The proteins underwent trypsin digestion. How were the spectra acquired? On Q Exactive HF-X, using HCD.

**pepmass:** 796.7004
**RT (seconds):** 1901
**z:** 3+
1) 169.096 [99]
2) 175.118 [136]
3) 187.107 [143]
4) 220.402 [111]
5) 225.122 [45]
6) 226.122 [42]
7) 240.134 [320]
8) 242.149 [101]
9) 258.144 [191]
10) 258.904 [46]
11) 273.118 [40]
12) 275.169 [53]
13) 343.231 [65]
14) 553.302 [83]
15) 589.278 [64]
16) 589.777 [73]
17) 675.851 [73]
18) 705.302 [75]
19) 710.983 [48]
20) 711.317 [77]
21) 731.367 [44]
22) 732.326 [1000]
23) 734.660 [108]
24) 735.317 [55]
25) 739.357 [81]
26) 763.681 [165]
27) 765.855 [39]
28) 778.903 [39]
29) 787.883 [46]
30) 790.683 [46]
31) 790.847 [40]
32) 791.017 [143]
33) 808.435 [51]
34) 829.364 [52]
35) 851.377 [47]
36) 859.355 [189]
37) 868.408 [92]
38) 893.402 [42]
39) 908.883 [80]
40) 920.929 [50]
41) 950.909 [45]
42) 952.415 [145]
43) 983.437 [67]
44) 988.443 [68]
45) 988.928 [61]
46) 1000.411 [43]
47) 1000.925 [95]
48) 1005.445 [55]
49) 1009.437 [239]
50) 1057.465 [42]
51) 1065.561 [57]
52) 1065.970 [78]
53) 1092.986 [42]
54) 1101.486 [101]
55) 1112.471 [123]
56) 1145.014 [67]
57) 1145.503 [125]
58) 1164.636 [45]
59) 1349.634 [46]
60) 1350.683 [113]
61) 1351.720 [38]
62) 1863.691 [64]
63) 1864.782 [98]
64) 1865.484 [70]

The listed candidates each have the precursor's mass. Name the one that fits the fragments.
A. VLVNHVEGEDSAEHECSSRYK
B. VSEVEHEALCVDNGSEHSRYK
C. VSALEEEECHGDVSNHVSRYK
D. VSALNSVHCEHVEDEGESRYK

D

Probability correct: 99%
Identified fragments: [(553.302, "y4"), (739.357, "y6"), (868.408, "y7"), (983.437, "y8"), (1112.471, "y9"), (790.847, "y13^2"), (859.355, "y14^2"), (908.883, "y15^2"), (952.415, "y16^2"), (1009.437, "y17^2"), (1065.970, "y18^2"), (710.983, "y18^3"), (1101.486, "y19^2"), (734.660, "y19^3"), (1145.014, "y20^2"), (187.107, "b2"), (258.144, "b3"), (808.435, "b8"), (589.278, "b11^2"), (851.377, "y7-NH3"), (1000.411, "y17-H2O^2"), (1000.925, "y17-NH3^2"), (1057.465, "y18-NH3^2"), (1092.986, "y19-NH3^2"), (169.096, "b2-H2O"), (240.134, "b3-H2O"), (790.683, "p-H2O^3"), (791.017, "p-NH3^3"), (589.777, "b11^2 M+1"), (711.317, "y18^3 M+1")]